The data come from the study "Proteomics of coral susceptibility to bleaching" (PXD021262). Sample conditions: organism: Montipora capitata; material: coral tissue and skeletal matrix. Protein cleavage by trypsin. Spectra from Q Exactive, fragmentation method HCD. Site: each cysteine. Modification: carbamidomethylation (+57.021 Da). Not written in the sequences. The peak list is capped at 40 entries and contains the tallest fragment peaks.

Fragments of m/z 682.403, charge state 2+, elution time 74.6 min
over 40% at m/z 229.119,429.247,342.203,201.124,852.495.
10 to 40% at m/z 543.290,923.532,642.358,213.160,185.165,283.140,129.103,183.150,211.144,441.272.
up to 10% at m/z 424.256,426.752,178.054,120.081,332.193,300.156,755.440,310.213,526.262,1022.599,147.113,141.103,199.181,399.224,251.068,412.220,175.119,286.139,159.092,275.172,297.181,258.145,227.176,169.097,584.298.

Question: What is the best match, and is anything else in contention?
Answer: DILVAPIVNPGQK
How sure: 0.99

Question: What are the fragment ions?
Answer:
229.119 b2
429.247 y4
342.203 b3
201.124 a2
852.495 y8
543.290 y5
923.532 y9
642.358 y6
213.160 internal-LV
185.165 internal-LV-CO
283.140 internal-PGQ
129.103 y1-H2O
183.150 internal-PI-CO
211.144 internal-PI
441.272 b4
424.256 internal-PIVN
426.752 y8++
332.193 y3
755.440 y7
310.213 internal-PIV
526.262 y5-NH3
1022.599 y10
147.113 y1
141.103 internal-AP-CO
199.181 internal-IL-CO
412.220 y4-NH3
275.172 y2
258.145 y2-NH3
227.176 internal-IL
169.097 internal-AP

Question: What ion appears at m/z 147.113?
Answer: The signal at m/z 147.113 corresponds to y1, namely the last residue (K), charge 1+.

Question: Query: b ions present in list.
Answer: b2, b3 and b4.